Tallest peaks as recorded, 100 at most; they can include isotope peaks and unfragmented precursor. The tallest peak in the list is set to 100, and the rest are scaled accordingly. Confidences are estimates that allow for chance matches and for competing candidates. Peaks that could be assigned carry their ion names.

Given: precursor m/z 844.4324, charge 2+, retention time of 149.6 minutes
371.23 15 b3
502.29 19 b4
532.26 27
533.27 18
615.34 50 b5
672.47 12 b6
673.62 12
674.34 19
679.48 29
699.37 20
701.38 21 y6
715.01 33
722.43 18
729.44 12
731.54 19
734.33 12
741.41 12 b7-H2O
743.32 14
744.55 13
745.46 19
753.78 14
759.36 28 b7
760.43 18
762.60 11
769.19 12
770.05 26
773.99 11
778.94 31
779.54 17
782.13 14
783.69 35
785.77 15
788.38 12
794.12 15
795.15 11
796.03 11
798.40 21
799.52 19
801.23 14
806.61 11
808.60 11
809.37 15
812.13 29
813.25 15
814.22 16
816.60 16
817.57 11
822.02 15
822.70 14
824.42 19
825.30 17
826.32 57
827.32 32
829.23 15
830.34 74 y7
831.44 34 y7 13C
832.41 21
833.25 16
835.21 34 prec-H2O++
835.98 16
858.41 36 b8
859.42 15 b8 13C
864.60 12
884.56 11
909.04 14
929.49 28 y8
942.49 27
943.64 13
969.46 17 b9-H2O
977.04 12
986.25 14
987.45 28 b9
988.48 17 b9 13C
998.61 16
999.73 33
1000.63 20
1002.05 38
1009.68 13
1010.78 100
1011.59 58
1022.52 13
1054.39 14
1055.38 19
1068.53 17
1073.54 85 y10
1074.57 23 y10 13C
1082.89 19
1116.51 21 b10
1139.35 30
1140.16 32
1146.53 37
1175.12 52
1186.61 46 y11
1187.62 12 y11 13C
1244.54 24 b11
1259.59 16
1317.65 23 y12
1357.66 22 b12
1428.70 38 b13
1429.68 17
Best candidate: IQEMIGSVEEQLAQL (near certain, 99%)
Matched intensity: 32%; Cleavages seen: 11 of 14; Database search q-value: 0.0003; From protein: Keratin, type I cytoskeletal 14 (KRT14, P02533); Position in protein: 373-387; Organism: Homo sapiens; Stretches of unproven order: I1-E3, Q14-L15

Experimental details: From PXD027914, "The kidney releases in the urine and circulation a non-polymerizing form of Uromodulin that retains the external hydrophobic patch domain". Organism(s): Homo sapiens. Sample details: method: Orbitrap Fusion Lumos, chymotrypsin digest, CID. The peptides result from digestion with chymotrypsin. The spectra were recorded with CID fragmentation. Fragment m/z values are accurate only to about 0.5.